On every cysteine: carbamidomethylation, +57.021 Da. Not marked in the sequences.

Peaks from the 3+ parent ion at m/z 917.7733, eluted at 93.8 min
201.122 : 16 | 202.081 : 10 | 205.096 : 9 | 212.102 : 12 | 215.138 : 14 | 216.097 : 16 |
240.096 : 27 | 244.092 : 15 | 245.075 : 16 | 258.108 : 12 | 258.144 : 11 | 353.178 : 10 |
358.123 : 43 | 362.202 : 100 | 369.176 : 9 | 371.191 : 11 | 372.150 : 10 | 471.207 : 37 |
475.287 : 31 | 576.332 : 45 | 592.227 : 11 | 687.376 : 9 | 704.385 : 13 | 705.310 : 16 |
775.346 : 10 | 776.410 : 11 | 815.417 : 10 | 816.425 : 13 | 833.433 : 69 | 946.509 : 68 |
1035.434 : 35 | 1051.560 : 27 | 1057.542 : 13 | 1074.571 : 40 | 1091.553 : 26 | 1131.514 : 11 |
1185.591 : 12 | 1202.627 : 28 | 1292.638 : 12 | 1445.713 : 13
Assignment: FGSQGDISNELSANEQQLEQTLSQK
Assignment confidence: 99%
Mods: none
Bond coverage: 13 of 24
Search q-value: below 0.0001
Organism: Phaeocystis antarctica
Assignments: 201.12 -> internal-IS | 202.08 -> internal-SN | 205.10 -> b2 | 215.14 -> internal-TL | 216.10 -> internal-SQ | 240.10 -> internal-EQ-H2O | 244.09 -> internal-NE | 258.11 -> internal-EQ | 258.14 -> y2-NH3 | 353.18 -> internal-QLE-H2O | 362.20 -> y3 | 371.19 -> internal-QLE | 372.15 -> internal-NEQ | 475.29 -> y4 | 576.33 -> y5 | 592.23 -> b6 | 687.38 -> y6-NH3 | 704.39 -> y6 | 705.31 -> b7 | 815.42 -> y7-H2O | 833.43 -> y7 | 946.51 -> y8 | 1035.43 -> b10 | 1057.54 -> y9-NH3 | 1074.57 -> y9 | 1185.59 -> y10-NH3 | 1202.63 -> y10 | 1445.71 -> y12

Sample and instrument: The material is from Phaeocystis antarctica. The study examines how the Antarctic haptophyte Phaeocystis antarctica responds to a matrix of iron and vitamin B12 conditions, testing whether it requires B12. Cultures were analysed by label-free shotgun proteomics with proteogenomics, which detected a B12-independent methionine synthase fusion protein (MetE-fusion). Proteins were proteolysed with trypsin. For these measurements the instrument was Q Exactive.